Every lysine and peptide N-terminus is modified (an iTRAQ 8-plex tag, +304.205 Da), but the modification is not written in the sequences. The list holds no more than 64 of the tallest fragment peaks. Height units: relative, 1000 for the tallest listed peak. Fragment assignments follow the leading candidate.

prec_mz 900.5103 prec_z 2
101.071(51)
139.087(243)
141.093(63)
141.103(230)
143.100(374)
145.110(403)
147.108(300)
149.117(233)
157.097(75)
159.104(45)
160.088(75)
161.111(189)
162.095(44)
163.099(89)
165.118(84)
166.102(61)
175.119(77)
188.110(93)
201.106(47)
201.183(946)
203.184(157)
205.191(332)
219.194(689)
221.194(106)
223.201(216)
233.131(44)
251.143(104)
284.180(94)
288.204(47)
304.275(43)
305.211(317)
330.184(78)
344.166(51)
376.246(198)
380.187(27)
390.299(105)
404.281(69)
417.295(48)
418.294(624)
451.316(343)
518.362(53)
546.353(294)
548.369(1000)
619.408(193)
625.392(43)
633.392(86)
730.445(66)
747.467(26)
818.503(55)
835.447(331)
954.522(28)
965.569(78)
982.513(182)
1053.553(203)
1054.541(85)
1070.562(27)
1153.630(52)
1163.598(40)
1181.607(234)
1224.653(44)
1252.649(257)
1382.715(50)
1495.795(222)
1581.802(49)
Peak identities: 451.316 -> y1; 548.369 -> y2; 619.408 -> y3; 747.467 -> y4; 818.503 -> y5; 965.569 -> y6; 1382.715 -> y10; 418.294 -> b1; 546.353 -> b2; 633.392 -> b3; 835.447 -> b5; 982.513 -> b6; 1053.553 -> b7; 1181.607 -> b8; 1252.649 -> b9; 730.445 -> y4-NH3; 1163.598 -> b8-H2O; 390.299 -> a1; 518.362 -> a2; 954.522 -> a6; 1224.653 -> a9; 101.071 -> immonium Q; 305.211 -> whole tag
Proposed sequence: LQSSDFAQAPK (confidence 99%)
Monoisotopic mass: 1799.0039 Da; Precursor mass error: +1.2 ppm; Share of listed intensity explained: 42%; Cleavages seen: 9 of 10; Stretches of unproven order: S4-D5

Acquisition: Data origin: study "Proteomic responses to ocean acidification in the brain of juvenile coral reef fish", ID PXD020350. Sample source (organism): Acanthochromis polyacanthus. Recorded for this sample: material: whole brain; time: juvenile, 5 weeks old; extract: protein, tryptic peptides, SCX fractionated; mixed channels: control and elevated CO2 (short-term, long-term, inter-generational) for sensitive and tolerant parental phenotypes. The peptides result from digestion with trypsin. Which instrument? Q Exactive HF.